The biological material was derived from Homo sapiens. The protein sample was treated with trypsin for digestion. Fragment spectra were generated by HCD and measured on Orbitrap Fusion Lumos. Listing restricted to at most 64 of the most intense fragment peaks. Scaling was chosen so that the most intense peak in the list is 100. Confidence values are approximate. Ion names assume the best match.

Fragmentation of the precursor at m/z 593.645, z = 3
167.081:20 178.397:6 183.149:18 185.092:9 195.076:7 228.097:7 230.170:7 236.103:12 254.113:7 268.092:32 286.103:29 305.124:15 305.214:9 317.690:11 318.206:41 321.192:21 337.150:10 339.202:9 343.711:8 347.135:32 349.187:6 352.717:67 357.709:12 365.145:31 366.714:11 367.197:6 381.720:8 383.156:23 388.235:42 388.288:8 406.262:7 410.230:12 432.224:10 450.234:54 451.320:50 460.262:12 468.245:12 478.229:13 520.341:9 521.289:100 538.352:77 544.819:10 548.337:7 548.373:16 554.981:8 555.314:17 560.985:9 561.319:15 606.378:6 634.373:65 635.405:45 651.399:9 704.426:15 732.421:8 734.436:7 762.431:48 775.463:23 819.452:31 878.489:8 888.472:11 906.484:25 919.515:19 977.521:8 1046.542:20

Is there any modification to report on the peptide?
Yes, modified as follows: a TMTpro tag on the N-terminus, phosphorylation on S8 and a TMTpro tag on K11.

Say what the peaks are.
451.320	y1
538.352	y2
635.405	y3
318.206	y3^2+
406.262	b1
521.289	b2
634.373	b3
762.431	b4
819.452	b5
906.484	b6
977.521	b7
520.341	y2-H2O
704.426	y4-H3PO4
352.717	y4-H3PO4^2+
775.463	y5-H3PO4
388.235	y5-H3PO4^2+
919.515	y7-H3PO4
460.262	y7-H3PO4^2+
888.472	b6-H2O
1046.542	b8-H3PO4
606.378	a3
734.436	a4
878.489	a6
560.985	parent-H3PO4^3+
167.081	internal PS-H2O
185.092	internal PS
305.214	whole tag
561.319	parent-H3PO4^3+ iso1

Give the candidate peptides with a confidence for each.
[TMTpro]-TDLQGSAS[Phospho]PSK[TMTpro], 99%

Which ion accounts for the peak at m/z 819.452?
The identity of the m/z 819.452 peak is b5: the first 5 residues (TDLQG), charge 1+.